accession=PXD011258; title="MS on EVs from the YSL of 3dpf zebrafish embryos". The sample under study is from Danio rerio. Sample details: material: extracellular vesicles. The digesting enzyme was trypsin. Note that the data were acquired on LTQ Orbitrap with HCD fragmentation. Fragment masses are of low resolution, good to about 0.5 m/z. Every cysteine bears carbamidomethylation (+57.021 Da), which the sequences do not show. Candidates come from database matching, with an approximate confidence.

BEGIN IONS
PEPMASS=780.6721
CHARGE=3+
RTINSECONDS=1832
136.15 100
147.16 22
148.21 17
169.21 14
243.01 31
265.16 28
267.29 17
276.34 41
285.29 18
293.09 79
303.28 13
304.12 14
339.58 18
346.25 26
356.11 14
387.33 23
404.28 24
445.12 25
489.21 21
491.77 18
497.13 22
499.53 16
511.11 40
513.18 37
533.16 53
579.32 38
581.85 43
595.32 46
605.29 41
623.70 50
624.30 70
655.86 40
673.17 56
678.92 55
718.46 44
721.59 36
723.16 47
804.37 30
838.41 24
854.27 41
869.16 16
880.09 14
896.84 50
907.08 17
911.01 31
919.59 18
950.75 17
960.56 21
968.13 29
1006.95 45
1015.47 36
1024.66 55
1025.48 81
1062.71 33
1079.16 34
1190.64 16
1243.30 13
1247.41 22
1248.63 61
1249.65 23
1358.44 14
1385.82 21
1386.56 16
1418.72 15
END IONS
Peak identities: 136.15 = immonium Y, 147.16 = y1, 265.16 = a2, 267.29 = y4^2, 276.34 = y2, 293.09 = b2, 387.33 = y3-NH3, 404.28 = y3, 533.16 = y4, 624.30 = y11^2, 804.37 = y7, 838.41 = y15^2, 1024.66 = y18^2, 1190.64 = y10, 1247.41 = y11
Proposed sequence: YEEQDEEAVGEEQDGVEKEK - highly likely, 90%
Mods: none
Error: +0.9 ppm
Bonds covered: 9 of 19
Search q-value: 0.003
From protein: Solute carrier family 13 (Sodium-dependent dicarboxylate transporter), member 2 (slc13a2, Q6P3L2)
Residues: 408-427
Species: Danio rerio
Precursor neutral mass: 2338.994 Da